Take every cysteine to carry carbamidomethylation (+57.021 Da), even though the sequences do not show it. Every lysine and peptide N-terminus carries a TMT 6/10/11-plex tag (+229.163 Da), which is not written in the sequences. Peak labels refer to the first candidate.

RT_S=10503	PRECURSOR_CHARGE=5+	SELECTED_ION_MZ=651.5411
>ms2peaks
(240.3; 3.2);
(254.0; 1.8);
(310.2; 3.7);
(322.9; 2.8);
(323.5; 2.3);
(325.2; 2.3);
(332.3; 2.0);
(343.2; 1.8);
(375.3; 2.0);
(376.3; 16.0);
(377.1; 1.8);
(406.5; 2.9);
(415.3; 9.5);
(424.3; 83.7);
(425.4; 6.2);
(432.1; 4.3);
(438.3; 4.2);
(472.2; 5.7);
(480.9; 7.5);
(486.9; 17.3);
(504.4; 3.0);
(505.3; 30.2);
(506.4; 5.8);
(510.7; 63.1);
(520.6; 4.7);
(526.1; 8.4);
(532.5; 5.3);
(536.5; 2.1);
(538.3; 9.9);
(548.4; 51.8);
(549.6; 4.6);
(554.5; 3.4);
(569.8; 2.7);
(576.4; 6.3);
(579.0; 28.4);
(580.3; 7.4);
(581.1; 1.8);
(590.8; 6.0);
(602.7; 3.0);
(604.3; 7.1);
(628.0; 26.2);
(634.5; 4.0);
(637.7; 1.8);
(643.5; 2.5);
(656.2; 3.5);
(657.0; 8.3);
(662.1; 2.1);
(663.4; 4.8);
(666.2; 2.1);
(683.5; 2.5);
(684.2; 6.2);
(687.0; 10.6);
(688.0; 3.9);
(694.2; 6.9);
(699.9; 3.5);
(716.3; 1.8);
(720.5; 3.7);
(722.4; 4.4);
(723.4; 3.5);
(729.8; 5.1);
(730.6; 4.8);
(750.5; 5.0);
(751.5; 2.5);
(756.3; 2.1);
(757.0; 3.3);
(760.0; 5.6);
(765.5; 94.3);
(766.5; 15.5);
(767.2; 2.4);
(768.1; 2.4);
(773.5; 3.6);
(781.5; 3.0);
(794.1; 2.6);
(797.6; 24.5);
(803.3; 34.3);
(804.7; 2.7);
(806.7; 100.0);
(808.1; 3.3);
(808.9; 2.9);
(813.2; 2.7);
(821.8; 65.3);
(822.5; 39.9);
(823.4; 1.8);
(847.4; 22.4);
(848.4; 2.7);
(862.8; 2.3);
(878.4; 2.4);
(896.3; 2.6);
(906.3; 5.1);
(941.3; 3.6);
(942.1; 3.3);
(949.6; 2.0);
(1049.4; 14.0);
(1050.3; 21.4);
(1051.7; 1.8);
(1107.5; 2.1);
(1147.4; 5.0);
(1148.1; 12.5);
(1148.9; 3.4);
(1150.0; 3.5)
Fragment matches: 376.3 y1, 505.3 y2, 576.4 y3, 663.4 y4, 750.5 y5, 847.4 y6, 424.3 y6++, 579.0 y9++, 687.0 y11++, 806.7 y14++, 773.5 b6, 765.5 b12++, 1148.1 b20++, 797.6 y14-H2O++, 415.3 a2, 821.8 b13++ or b14-H3PO4++, 1049.4 b19-H3PO4++ or b18++, 377.1 y1 isotope, 506.4 y2 isotope, 751.5 y5 isotope, 848.4 y6 isotope
Possible peptides:
- RGSGSVDET[+79.9663]LFALPAASEPVIPSSAEK (prob. 0.85)
- RGSGS[+79.9663]VDETLFALPAASEPVIPSSAEK (prob. 0.10)
Positional isomers that this scan does not fully resolve.
Mods: phosphorylation on T9
Elemental formula: C134[13C]8H232N33[15N]2O49P
Calculated monoisotopic mass: 3252.6685 Da
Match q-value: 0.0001
Protein's organism: Mus musculus
Order not shown by the fragments: R1-V6, D7-A12, P14-A16, S17-E18, P19-V20

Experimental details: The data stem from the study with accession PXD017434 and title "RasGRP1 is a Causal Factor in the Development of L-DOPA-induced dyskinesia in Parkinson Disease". Species of origin: Mus musculus. Sample details: material: striatum; treatment: L-DOPA; extract: phosphopeptide enrichment (Fe-NTA). Cleaved with trypsin. Fragmentation by CID; spectra measured on Orbitrap Fusion. Fragment masses are of low resolution, good to about 0.5 m/z.